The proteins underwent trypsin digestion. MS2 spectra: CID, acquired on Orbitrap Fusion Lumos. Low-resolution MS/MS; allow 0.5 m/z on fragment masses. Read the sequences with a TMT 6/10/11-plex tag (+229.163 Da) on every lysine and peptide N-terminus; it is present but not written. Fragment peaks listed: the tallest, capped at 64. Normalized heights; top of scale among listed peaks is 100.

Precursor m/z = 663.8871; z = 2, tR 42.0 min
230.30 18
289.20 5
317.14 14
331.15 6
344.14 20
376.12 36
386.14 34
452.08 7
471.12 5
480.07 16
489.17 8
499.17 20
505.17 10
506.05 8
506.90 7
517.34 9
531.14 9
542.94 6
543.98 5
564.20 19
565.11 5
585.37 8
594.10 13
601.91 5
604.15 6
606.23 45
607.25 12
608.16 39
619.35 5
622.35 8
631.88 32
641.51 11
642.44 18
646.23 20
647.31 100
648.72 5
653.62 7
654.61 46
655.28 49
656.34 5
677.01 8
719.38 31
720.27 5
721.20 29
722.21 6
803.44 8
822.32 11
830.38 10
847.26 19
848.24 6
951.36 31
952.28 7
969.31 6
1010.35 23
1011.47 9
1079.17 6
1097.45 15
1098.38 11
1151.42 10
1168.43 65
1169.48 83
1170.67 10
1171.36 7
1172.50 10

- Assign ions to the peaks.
  y1: 376.12
y2: 505.17
y3: 606.23
y4: 719.38
y5: 847.26
y6: 1010.35
b1: 317.14
b2: 480.07
b3: 608.16
b4: 721.20
b5: 822.32
b6: 951.36
y5-NH3: 830.38
a1: 289.20
a2: 452.08
p-H2O^2+: 654.61
y3 13C: 607.25
y4 13C: 720.27
b4 13C: 722.21
y5 13C: 848.24
b6 13C: 952.28
y6 13C: 1011.47

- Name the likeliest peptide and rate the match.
  SYQITEK
Estimated confidence: 0.99
Other candidates: none

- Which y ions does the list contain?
  y1, y2, y3, y4, y5 and y6.